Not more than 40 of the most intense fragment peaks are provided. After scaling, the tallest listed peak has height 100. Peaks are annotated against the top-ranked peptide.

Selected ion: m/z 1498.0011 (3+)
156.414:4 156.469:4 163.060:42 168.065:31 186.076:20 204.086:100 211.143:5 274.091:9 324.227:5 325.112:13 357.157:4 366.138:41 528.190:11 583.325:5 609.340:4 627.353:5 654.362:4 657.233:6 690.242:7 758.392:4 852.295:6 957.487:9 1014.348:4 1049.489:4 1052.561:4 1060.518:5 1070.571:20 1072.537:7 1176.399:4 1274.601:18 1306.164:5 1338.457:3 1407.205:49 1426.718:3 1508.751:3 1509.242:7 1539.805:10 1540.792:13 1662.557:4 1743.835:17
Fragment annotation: b6 (627.35), b7 +M (758.39), b9 +QA (957.49), b10 +L (1070.57), b14 (1426.72), b15 +L (1539.81), b6-H2O (609.34), b10-H2O (1052.56), ox HexNAc-2H2O (168.07), ox HexNAc-H2O (186.08), ox HexNAc (204.09), ox NeuAc-H2O (274.09), ox HexHexNAc (366.14), ox Hex2HexNAc (528.19), ox HexHexNAcNeuAc (657.23), Y1++ (1407.21), Y2++ (1508.75), int PL (211.14), int PLL (324.23), int PMQ (357.16), int PLLMQ (583.33), int PLLMQA (654.36), Y2++ isotope (1509.24)
Likeliest peptide: MATPLLMQALPMGALPQGPMQNATK with an N-glycan of about 1882 Da, composition not settled
ID confidence: 0.90
Also possible: -
Precursor neutral mass: 4490.981 Da

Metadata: The proteins underwent trypsin digestion. Precursors were fragmented using HCD.